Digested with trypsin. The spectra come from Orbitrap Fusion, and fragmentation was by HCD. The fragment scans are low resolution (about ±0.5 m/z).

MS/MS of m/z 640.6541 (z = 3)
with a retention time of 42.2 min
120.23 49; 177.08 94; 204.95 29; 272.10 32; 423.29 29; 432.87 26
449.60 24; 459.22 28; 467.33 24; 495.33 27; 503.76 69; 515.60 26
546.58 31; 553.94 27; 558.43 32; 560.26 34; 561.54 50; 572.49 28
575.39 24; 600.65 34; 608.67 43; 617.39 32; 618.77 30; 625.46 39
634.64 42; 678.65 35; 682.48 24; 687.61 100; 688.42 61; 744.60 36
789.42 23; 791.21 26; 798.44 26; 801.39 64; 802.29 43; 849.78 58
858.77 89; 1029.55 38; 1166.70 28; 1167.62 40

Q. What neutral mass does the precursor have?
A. The value is 1918.940 Da, the product of (m/z − 1.00728) and 3.

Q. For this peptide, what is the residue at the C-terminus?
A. Arginine (R)

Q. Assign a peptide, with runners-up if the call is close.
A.
1. GFNNIHAHDLNEVNLGR (confident)

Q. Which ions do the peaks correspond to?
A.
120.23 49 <immonium F>; 177.08 94 <a2>; 204.95 29 <b2>; 272.10 32 <unknown>; 423.29 29 <unknown>; 432.87 26 <unknown>
449.60 24 <unknown>; 459.22 28 <y4 or y12^3>; 467.33 24 <unknown>; 495.33 27 <unknown>; 503.76 69 <b9^2>; 515.60 26 <y9^2>
546.58 31 <b5>; 553.94 27 <unknown>; 558.43 32 <y5>; 560.26 34 <b10^2>; 561.54 50 <unknown>; 572.49 28 <unknown>
575.39 24 <unknown>; 600.65 34 <unknown>; 608.67 43 <unknown>; 617.39 32 <b11^2>; 618.77 30 <unknown>; 625.46 39 <unknown>
634.64 42 <prec-H2O^3>; 678.65 35 <unknown>; 682.48 24 <unknown>; 687.61 100 <y6>; 688.42 61 <unknown>; 744.60 36 <y13^2>
789.42 23 <unknown>; 791.21 26 <unknown>; 798.44 26 <unknown>; 801.39 64 <y7 or y14^2>; 802.29 43 <unknown>; 849.78 58 <unknown>
858.77 89 <y15^2>; 1029.55 38 <y9>; 1166.70 28 <y10>; 1167.62 40 <unknown>

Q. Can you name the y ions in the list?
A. y5, y6, y9, y10, y13 and y15.

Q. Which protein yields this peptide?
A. Large ribosomal subunit protein uL15 (rplO, A9W4S1), residues 64 to 80.

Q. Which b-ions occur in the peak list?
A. b2, b5, b9, b10 and b11.

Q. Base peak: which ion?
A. m/z 687.61, ion y6, the last 6 residues (EVNLGR), charge 1+.